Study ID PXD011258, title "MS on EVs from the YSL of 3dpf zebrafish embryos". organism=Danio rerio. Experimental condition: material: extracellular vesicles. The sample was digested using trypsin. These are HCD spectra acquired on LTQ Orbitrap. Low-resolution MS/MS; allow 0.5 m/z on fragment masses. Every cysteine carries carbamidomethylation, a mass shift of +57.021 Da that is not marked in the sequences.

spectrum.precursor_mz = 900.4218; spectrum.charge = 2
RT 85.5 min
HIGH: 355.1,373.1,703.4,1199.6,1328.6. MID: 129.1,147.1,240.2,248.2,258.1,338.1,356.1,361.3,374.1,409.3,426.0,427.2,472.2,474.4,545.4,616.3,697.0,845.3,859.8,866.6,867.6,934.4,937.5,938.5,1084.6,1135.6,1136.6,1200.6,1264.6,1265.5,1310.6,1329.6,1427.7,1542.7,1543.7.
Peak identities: 147.1: y1, 248.2: y2, 361.3: y3, 474.4: y4, 545.4: y5, 616.3: y6, 703.4: y7, 866.6: y8, 937.5: y9, 1084.6: y10, 1199.6: y11, 1328.6: y12, 1427.7: y13, 1542.7: y14, 258.1: b2, 373.1: b3, 472.2: b4, 934.4: b8, 129.1: y1-H2O, 1310.6: y12-H2O, 240.2: b2-H2O, 355.1: b3-H2O, 845.3: b7-H2O, 374.1: b3+i, 867.6: y8+i, 938.5: y9+i, 1200.6: y11+i, 1329.6: y12+i, 1543.7: y14+i
Hits:
- [+42.0106]-TNDVEDM[+15.9949]AYSAALLTK | 60%
Measured neutral mass: 1798.829 Da